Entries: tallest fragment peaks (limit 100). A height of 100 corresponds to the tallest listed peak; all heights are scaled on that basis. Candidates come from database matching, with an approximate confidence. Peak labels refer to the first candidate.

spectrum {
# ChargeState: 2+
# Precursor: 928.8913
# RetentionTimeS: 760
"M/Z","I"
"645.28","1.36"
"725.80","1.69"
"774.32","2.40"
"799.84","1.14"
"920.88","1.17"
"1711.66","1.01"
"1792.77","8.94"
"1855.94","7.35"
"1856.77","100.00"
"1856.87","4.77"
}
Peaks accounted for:
mz,ion
725.80,y11++
645.28,b5
774.32,b6 +E
1856.77,p
Best hit: MQFTHEIEQM[+15.9949]C[+57.0215]C[+57.0215]VK (confidence 60%); else anything else (confidence 40%)
Neutral mass: 1855.768 Da

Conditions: The sample originates from Akkermansia muciniphila ATCC BAA-835. Conditions of this sample: strain: ATCC BAA-835; treatment: monoculture; medium: BHI base medium; material: cell pellet; time: 24 h. enzyme=trypsin. Acquisition was done on timsTOF Pro.